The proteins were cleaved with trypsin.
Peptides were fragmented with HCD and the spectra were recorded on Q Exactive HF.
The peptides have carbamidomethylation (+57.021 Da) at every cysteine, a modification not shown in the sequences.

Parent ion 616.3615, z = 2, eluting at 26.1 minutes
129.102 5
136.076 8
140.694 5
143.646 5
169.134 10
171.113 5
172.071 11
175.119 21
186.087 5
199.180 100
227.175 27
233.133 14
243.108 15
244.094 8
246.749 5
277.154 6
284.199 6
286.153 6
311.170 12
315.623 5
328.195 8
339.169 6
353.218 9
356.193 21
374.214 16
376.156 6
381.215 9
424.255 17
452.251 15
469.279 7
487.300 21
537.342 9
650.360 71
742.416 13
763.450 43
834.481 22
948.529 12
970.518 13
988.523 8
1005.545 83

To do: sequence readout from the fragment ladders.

Since the precursor at m/z 616.3615 has charge 2+, its neutral mass is 1230.708 Da.

y series, C-terminal end first, starting from the mass of water plus a proton (19.018):
y1 175.119: +156.101 = R
y3 374.214: +199.095 = a gap (could be A + Q, in either order)
y4 487.300: +113.086 = L/I
y5 650.360: +163.060 = Y
y6 763.450: +113.090 = L/I
y7 834.481: +71.031 = A
y8 948.529: +114.048 = N
y9 1005.545: +57.016 = G
Last y ion to whole peptide (MH+): 226.17 = maybe L/I + L/I

From a start of one proton (1.007), the b ions read from the N-terminal end:
b2 227.175: +226.168 = maybe L/I + L/I
b3 284.199: +57.024 = G
b5 469.279: +185.080 = a gap (could be A + N, or G + Q, in either order)

The steps fix <gap 226.168>GNALYL<gap 199.095>R, where a mass stands for residues that they leave open. Read L as L or I.

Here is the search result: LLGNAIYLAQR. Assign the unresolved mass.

LL accounts for the 226.168 gap (calc. 226.168).
AQ accounts for the 199.095 gap (calc. 199.096).
The peptide's calculated mass is 1230.708 Da.

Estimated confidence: 99%
Matched peaks: 175.119 y1, 374.214 y3, 487.300 y4, 650.360 y5, 763.450 y6, 834.481 y7, 948.529 y8, 1005.545 y9, 227.175 b2, 284.199 b3, 469.279 b5, 286.153 y2-NH3, 988.523 y9-NH3, 381.215 b4-NH3, 452.251 b5-NH3, 199.180 a2, 171.113 int(LG), 172.071 int(GN), 186.087 int(NA), 243.108 int(GNA), 277.154 int(IY), 356.193 int(LGNA), 136.076 imm. Y